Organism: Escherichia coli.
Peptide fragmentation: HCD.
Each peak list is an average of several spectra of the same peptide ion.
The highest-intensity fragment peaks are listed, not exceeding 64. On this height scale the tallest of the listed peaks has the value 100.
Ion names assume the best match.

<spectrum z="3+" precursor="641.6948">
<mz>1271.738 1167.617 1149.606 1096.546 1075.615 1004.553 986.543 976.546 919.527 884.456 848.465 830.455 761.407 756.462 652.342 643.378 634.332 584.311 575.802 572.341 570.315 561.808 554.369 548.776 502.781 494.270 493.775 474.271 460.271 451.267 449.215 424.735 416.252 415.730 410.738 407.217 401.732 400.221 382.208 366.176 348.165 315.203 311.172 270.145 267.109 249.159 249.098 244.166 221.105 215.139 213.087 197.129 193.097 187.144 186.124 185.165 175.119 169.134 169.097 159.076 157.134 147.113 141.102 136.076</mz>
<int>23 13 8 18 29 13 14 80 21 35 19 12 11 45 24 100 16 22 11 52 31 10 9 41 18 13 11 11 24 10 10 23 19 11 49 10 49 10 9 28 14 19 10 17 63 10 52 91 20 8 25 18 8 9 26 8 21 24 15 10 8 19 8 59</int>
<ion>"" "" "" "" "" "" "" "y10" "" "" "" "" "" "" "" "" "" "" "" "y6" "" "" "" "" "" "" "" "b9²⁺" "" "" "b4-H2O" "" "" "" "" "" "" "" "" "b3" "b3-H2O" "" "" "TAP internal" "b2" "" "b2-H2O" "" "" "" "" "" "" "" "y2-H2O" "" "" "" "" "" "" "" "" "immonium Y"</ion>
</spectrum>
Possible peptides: {"EHVTKPVVGYIAGVTAPKG": "40%", "EHVTKPVGVYIAGVTAPKG": "15%"}